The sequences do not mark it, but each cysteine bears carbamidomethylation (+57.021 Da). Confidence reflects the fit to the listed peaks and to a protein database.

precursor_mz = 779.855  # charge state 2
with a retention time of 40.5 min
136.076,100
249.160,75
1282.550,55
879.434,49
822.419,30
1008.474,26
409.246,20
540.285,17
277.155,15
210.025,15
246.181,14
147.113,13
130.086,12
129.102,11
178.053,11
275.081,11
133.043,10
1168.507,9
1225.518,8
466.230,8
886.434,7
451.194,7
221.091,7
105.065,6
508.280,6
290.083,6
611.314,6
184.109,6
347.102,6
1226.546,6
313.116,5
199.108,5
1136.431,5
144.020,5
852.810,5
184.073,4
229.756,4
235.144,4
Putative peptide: LYGGCEGPNAMYVK (confident, 99%)
Modified residues: only the fixed ones
Calculated mass: 1557.6956 Da
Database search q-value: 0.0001
Measured neutral mass: 1557.695 Da
Order taken from the database: L1-Y2, P8-N9
What each peak is: [(147.113, "y1+"), (246.181, "y2+"), (409.246, "y3+"), (540.285, "y4+"), (611.314, "y5+"), (822.419, "y7+"), (879.434, "y8+"), (1008.474, "y9+"), (1168.507, "y10+"), (1225.518, "y11+"), (1282.550, "y12+"), (277.155, "b2+"), (129.102, "y1-H2O+"), (130.086, "y1-NH3+"), (249.160, "a2+"), (221.091, "internal-YG"), (275.081, "internal-GGC"), (347.102, "internal-GCE"), (133.043, "C(cam) immonium"), (136.076, "Y immonium")]

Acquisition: The sample was digested using trypsin. Note that the data were acquired on Q Exactive with HCD fragmentation.